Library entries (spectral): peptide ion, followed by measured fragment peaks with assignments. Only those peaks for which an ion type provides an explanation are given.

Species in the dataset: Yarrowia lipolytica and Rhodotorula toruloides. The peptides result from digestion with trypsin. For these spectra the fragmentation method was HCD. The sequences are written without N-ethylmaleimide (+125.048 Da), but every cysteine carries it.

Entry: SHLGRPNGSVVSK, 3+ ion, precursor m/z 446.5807
110.071 | 11 [Imm-H]
129.102 | 22 [y1-H2O]
130.085 | 9 [y1-NH3]
147.112 | 21 [y1]
197.102 | 16 [a2]
225.097 | 61 [b2]
234.143 | 36 [y2]
338.182 | 17 [b3]
417.570 | 35 [y12^3]
440.572 | 12 [parent-H2O^3]
453.733 | 19 [b9^2]
494.255 | 9 [b10-H2O^2]
500.780 | 33 [y10^2]
503.263 | 32 [b10^2]
557.322 | 100 [y11^2]
1005.526 | 19 [b10]
Reliability: firm, 99%

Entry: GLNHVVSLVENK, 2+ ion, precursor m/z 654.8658
110.071 | 17 [Imm-H]
129.101 | 54 [y1-H2O]
130.086 | 11 [y1-NH3]
143.116 | 12 [a2]
147.111 | 25 [y1]
224.113 | 10 [int NH-CO]
244.128 | 26 [y2-NH3]
252.107 | 10 [int NH]
261.155 | 92 [y2]
372.186 | 32 [y3-H2O]
373.170 | 11 [y3-NH3]
390.197 | 38 [y3]
394.219 | 51 [a4]
422.213 | 54 [b4]
489.264 | 18 [y4]
493.288 | 32 [a5]
512.792 | 44 [y9^2]
521.281 | 77 [b5]
561.300 | 12 [y10-NH3^2]
569.813 | 34 [y10^2]
602.344 | 20 [y5]
620.351 | 43 [b6]
645.863 | 12 [parent-H2O^2]
646.352 | 70 [parent-NH3^2]
689.381 | 66 [y6]
707.379 | 25 [b7]
788.448 | 100 [y7]
802.454 | 31 [b8-H2O]
820.468 | 45 [b8]
887.518 | 71 [y8]
919.537 | 50 [b9]
1024.573 | 23 [y9]
1048.572 | 41 [b10]
Reliability: firm, 99%